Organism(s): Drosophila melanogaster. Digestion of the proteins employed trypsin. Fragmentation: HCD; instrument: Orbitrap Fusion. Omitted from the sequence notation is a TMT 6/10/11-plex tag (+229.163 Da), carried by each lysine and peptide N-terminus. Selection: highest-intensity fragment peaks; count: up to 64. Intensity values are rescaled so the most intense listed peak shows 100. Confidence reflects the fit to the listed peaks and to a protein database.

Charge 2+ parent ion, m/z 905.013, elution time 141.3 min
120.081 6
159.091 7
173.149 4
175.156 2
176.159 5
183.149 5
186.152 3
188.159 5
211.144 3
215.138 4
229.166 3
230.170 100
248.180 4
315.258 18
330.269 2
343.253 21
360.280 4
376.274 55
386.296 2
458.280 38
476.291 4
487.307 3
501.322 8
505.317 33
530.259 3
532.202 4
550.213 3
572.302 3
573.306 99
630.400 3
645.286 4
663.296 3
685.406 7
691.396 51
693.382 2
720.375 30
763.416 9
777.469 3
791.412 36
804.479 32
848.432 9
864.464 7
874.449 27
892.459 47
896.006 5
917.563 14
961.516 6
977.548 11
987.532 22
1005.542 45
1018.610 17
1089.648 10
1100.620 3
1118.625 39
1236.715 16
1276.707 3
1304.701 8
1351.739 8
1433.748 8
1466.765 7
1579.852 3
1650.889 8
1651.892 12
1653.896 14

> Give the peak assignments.
376.274 y1, 505.317 y2, 691.396 y3, 804.479 y4, 917.563 y5, 1018.610 y6, 1089.648 y7, 1236.715 y8, 1351.739 y9, 1466.765 y10, 343.253 b1, 458.280 b2, 573.306 b3, 720.375 b4, 791.412 b5, 892.459 b6, 1005.542 b7, 1118.625 b8, 1304.701 b9, 1433.748 b10, 487.307 y2-H2O, 874.449 b6-H2O, 987.532 b7-H2O, 1100.620 b8-H2O, 315.258 a1, 763.416 a5, 864.464 a6, 977.548 a7, 1276.707 a9, 896.006 precursor-H2O(2+), 215.138 TL internal, 120.081 imm(F), 159.091 imm(W), 230.170 tag ion

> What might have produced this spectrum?
LDDFATLLWEK
Estimated probability: 99%

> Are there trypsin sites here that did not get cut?
Zero missed sites.